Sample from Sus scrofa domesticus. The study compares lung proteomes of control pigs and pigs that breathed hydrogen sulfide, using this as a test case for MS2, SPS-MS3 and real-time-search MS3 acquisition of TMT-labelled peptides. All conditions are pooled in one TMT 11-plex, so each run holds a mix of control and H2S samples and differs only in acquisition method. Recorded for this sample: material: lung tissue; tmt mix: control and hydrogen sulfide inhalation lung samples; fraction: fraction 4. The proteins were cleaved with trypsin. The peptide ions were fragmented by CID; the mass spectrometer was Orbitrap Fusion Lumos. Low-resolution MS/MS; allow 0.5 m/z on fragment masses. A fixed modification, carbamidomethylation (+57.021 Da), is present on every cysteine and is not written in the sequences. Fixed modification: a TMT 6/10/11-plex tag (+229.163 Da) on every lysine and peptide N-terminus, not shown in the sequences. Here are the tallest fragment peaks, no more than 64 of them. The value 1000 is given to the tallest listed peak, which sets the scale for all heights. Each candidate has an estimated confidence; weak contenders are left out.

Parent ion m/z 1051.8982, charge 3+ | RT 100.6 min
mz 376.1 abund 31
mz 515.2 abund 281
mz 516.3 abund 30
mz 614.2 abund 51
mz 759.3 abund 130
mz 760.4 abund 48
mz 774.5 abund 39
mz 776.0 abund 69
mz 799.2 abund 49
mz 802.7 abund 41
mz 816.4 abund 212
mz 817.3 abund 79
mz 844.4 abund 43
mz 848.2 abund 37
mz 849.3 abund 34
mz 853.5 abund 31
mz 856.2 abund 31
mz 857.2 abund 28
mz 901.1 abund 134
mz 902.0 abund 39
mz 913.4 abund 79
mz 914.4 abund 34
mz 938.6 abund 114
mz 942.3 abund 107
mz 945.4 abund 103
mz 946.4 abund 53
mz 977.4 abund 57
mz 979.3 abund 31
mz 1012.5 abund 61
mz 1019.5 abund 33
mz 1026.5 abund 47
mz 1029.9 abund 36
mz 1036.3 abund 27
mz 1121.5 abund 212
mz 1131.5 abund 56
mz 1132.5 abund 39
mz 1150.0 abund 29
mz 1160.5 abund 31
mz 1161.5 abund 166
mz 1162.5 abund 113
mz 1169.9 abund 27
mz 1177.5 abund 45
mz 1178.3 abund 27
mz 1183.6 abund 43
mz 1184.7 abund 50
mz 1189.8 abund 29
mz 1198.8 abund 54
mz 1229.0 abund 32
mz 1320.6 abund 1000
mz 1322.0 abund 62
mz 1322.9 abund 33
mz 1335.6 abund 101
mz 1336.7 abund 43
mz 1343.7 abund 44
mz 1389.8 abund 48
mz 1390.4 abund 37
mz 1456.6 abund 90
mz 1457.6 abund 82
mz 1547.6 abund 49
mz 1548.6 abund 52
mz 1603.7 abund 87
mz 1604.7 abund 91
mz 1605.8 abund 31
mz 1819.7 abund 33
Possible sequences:
1. VIQEPTSLMDIFPTVVQLGGGQVPQDR (fairly confident)
Formula: C137[13C]4H230N35[15N]O43S | Precursor mass error: -0.5 ppm | Explained intensity: 50% | Bond coverage: 9 of 26
Labelled peaks:
  515.2 y4
  516.3 y4 iso1
  614.2 y5
  776.0 y15^2
  799.2 y7
  856.2 y8
  913.4 y9
  914.4 y9 iso1
  942.3 b15-H2O^2 or b15-NH3^2
  1026.5 y10
  1121.5 b18^2
  1320.6 b23^2
  1335.6 y13-NH3
  1336.7 y13-NH3 iso1
  1343.7 b10
  1456.6 b11
  1457.6 b11 iso1
  1603.7 b12
  1604.7 b12 iso1